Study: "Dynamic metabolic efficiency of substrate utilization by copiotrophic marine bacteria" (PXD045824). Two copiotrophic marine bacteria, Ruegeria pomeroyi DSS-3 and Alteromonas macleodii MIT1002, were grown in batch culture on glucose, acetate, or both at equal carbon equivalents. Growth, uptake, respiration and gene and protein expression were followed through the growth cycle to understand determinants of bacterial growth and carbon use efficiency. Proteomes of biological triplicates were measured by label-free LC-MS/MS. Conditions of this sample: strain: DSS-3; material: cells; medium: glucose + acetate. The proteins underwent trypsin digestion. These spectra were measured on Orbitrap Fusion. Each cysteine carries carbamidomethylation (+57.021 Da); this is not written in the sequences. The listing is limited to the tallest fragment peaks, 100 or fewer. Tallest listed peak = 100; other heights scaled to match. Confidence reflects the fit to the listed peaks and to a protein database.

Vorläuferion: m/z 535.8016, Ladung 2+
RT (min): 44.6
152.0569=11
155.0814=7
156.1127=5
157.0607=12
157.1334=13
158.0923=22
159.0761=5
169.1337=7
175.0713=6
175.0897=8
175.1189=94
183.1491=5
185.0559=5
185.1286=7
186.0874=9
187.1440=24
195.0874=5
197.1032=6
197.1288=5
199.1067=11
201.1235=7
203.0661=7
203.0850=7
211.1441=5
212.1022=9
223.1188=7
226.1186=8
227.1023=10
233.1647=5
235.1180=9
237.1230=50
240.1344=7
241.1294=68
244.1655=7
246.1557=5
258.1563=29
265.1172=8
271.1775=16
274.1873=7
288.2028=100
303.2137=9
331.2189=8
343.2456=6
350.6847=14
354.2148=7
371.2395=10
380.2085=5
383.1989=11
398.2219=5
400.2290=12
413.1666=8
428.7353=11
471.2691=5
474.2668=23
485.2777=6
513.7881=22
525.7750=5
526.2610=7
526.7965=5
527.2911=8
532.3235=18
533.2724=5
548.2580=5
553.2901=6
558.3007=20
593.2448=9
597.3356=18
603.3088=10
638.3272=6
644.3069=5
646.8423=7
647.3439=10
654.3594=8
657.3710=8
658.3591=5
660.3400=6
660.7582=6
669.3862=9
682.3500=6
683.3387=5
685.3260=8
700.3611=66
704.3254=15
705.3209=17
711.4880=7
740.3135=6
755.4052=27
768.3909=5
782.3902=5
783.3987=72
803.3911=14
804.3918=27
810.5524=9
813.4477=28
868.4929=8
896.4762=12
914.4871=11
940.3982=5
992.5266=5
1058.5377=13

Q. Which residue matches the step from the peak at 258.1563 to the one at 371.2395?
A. Gap: 113.0832 | Match: leucine or isoleucine (L/I) | Residue mass: 113.0841

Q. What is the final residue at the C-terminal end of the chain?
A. Residue: arginine (R).

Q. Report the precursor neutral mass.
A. In daltons, 1069.589, from (m/z − 1.00728) × 2.

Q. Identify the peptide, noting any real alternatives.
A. TRIPEGELR
Assignment confidence: 0.99
Other contenders: none in contention

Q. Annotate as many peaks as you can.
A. 158.0923 (y1-NH3), 175.1189 (y1), 183.1491 (internal IP-CO), 199.1067 (internal PE-CO), 211.1441 (internal IP), 227.1023 (internal PE), 241.1294 (b2-NH3), 258.1563 (b2), 271.1775 (y2-NH3), 288.2028 (y2), 343.2456 (a3), 350.6847 (y6^2+), 354.2148 (b3-NH3), 371.2395 (b3), 383.1989 (b7-H2O^2+), 398.2219 (y7-H2O^2+), 413.1666 (internal PEGE), 474.2668 (y4), 485.2777 (y8^2+), 526.7965 (prec-H2O^2+), 527.2911 (prec-NH3^2+), 597.3356 (b5), 603.3088 (y5), 654.3594 (b6), 682.3500 (y6-H2O), 683.3387 (y6-NH3), 700.3611 (y6), 755.4052 (a7), 783.3987 (b7), 813.4477 (y7), 868.4929 (a8), 896.4762 (b8)
Probably mixed in: LFHPGHGAQVSAPGAR/3 at m/z 534.61, with 246.1557 (y2), 400.2290 (y4), 471.2691 (y5), 558.3007 (y6), 657.3710 (y7)